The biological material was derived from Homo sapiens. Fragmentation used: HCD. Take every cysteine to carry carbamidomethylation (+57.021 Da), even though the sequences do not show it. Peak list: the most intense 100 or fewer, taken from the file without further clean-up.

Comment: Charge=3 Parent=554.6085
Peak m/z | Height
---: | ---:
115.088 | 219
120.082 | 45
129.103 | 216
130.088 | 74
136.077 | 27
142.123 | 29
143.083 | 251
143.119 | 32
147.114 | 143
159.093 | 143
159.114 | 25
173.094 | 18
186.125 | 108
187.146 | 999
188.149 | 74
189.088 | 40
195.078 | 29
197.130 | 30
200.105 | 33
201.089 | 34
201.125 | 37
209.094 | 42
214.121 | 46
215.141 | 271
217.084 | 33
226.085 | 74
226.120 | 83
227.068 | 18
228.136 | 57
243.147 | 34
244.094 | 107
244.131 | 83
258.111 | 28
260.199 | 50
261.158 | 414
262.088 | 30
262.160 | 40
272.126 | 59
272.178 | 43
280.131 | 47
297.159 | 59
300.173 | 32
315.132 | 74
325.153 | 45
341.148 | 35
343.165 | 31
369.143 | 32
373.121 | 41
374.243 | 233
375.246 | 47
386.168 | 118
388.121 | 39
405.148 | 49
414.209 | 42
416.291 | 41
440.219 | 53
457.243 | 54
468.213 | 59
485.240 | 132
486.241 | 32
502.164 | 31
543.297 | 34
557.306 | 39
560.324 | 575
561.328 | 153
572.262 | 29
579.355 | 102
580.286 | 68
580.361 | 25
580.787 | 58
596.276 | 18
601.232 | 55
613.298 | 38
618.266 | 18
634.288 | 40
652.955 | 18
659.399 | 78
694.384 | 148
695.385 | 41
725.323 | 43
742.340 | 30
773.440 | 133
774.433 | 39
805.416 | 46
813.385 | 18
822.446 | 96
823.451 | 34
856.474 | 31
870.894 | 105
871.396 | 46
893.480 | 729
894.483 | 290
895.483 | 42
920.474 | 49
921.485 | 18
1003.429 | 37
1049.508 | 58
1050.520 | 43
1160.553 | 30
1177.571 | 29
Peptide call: AAENVQEM[Oxidation]NVWLNK (confidence 99%)
Chemical formula: C71H112N20O24S; Mass error: +9.5 ppm; Explained intensity: 46%; Backbone bonds with an ion: 12 of 13
Interpreted peaks: [(147.114, "y1"), (261.158, "y2"), (374.243, "y3"), (560.324, "y4"), (659.399, "y5"), (773.440, "y6"), (920.474, "y7"), (1049.508, "y8"), (1177.571, "y9"), (143.083, "b2"), (272.126, "b3"), (386.168, "b4"), (485.240, "b5"), (613.298, "b6"), (742.340, "b7"), (1003.429, "b9"), (129.103, "y1-H2O"), (130.088, "y1-NH3"), (243.147, "y2-H2O"), (543.297, "y4-NH3"), (856.474, "y7-CH4SO"), (1160.553, "y9-NH3"), (580.286, "y9-H2O++"), (369.143, "b4-NH3"), (468.213, "b5-NH3"), (596.276, "b6-NH3"), (725.323, "b7-NH3"), (115.088, "a2"), (244.131, "a3"), (457.243, "a5"), (315.132, "int. AEN"), (325.153, "int. ENV-H2O"), (343.165, "int. ENV"), (405.148, "int. QEM[Oxidation]"), (159.093, "imm W"), (262.160, "y2 iso1"), (375.246, "y3 iso1"), (486.241, "b5 iso1"), (561.328, "y4 iso1"), (580.787, "y9-H2O++ iso1"), (921.485, "y7 iso1"), (1050.520, "y8 iso1")]